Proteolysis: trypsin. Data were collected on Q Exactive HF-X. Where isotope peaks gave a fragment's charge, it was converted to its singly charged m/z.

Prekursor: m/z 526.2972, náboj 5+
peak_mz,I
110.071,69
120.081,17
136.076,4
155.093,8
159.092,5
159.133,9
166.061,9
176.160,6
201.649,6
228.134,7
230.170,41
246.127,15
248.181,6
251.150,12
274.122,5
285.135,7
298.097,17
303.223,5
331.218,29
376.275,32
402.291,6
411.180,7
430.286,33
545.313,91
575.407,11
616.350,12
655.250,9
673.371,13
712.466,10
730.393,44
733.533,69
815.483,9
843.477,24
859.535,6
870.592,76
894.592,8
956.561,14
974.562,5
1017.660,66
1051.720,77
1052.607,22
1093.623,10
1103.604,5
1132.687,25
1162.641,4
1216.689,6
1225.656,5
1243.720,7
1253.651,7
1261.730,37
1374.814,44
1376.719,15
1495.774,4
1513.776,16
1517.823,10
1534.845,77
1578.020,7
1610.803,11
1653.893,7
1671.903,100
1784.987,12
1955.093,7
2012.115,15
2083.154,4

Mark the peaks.
y1 376.275, y2 733.533, y3 870.592, y4 1017.660, y5 1132.687, y6 1261.730, y7 1374.814, y8 1534.845, y9 1671.903, y10 1784.987, y12 1955.093, y13 2012.115, y14 2083.154, b1 331.218, b2 430.286, b3 545.313, b4 616.350, b5 673.371, b6 730.393, b7 843.477, b8 956.561, b9 1093.623, b10 1253.651, b12 1495.774, b13 1610.803, y6-H2O 1243.720, y8-NH3 1517.823, y9-H2O 1653.893, a1 303.223, a2 402.291, a7 815.483, a10 1225.656, int(GGL) 228.134, int(C[+57.0215]I-CO) 246.127, int(IH) 251.150, int(C[+57.0215]I) 274.122, int(FH) 285.135, int(HC[+57.0215]) 298.097, int(IHC[+57.0215]) 411.180, imm(H) 110.071, imm(F) 120.081, intact tag 230.170

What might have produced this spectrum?
1. [+229.1629]-TVDAGGLIHC[+57.0215]IEDFHK[+229.1629]K[+229.1629] - 0.99

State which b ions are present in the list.
b1, b2, b3, b4, b5, b6, b7, b8, b9, b10, b12 and b13.